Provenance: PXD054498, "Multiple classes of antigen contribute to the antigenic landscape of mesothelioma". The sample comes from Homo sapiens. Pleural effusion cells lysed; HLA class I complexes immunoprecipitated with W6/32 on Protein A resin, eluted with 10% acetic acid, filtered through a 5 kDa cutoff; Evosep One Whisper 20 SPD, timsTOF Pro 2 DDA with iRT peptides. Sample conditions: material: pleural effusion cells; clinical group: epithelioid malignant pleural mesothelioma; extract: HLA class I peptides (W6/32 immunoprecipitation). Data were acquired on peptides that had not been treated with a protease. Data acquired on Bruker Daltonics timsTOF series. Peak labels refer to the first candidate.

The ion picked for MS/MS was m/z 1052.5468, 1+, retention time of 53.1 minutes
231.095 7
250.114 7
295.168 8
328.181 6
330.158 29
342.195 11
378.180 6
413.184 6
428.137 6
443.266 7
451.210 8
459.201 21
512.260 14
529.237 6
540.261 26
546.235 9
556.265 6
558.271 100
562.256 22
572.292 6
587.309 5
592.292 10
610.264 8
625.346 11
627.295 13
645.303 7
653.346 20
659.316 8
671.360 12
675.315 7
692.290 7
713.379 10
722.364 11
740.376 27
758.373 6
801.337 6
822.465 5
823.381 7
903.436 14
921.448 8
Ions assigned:
- 295.168: y2 +YL
- 822.465: y7
- 231.095: b2 +TE
- 330.158: b3 +V
- 443.266: b4 +L
- 558.271: b5 +D
- 671.360: b6 +L
- 758.373: b7 +S
- 921.448: b8 +Y
- 592.292: y5-H2O
- 540.261: b5-H2O
- 653.346: b6-H2O
- 740.376: b7-H2O
- 903.436: b8-H2O
- 328.181: internal-VLD
- 342.195: internal-EVL
Peptide candidates: {"TEVLDLSYL": "high"}
From protein: GPN-loop GTPase 2 (GPN2, Q9H9Y4)
Location: 197-205